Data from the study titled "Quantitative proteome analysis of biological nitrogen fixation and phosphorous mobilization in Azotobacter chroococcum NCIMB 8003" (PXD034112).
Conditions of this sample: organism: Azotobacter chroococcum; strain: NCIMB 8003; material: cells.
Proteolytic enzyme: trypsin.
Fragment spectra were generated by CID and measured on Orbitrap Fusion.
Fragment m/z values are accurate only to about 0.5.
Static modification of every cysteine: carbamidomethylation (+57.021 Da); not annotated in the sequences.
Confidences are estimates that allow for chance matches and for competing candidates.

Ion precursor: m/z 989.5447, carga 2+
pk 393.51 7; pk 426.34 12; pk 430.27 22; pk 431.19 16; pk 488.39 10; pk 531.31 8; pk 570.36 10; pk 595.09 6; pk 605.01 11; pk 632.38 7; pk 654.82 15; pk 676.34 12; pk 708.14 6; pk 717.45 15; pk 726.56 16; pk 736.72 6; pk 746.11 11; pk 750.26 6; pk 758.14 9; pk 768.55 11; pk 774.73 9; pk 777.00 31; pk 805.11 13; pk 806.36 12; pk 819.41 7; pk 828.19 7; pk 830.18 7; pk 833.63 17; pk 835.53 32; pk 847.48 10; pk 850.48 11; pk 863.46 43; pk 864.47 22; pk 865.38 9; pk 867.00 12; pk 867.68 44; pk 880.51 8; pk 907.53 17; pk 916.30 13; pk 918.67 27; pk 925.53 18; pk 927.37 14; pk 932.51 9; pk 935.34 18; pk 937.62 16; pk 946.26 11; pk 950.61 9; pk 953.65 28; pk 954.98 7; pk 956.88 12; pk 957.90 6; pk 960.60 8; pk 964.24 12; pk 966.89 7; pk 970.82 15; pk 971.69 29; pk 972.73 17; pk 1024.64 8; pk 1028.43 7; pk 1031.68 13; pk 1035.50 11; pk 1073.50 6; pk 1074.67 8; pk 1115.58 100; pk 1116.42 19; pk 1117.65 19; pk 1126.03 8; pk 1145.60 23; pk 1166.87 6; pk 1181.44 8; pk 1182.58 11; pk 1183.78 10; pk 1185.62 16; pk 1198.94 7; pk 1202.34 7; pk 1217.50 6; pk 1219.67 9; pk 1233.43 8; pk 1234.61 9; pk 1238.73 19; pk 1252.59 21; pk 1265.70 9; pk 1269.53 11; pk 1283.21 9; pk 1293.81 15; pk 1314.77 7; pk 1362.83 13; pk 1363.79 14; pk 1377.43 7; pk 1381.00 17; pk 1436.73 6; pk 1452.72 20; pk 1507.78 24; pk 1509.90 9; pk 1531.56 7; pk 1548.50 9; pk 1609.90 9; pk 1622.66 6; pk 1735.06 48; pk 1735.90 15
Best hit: AAGLLTAQHPGQSFGANIPK
Confidence in the match: very strong, 99%
Other possibilities: none
Modified residues: none; Theoretical neutral mass: 1977.0432 Da; Mass error: +16.0 ppm
Peak assignments: 426.34 is b(5) | 570.36 is a(7) | 726.56 is b(8) or y(14)^2+ | 777.00 is y(15)^2+ | 833.63 is y(16)^2+ or y(8) | 835.53 is a(9) | 863.46 is b(9) | 864.47 is b(9) isotope | 918.67 is y(18)^2+ | 932.51 is a(10) | 960.60 is b(10) | 1115.58 is y(11) | 1116.42 is y(11) isotope | 1145.60 is b(12) | 1234.61 is y(12)-H2O | 1252.59 is y(12) | 1436.73 is b(15) | 1507.78 is b(16) | 1735.06 is b(18) | 1735.90 is b(18) isotope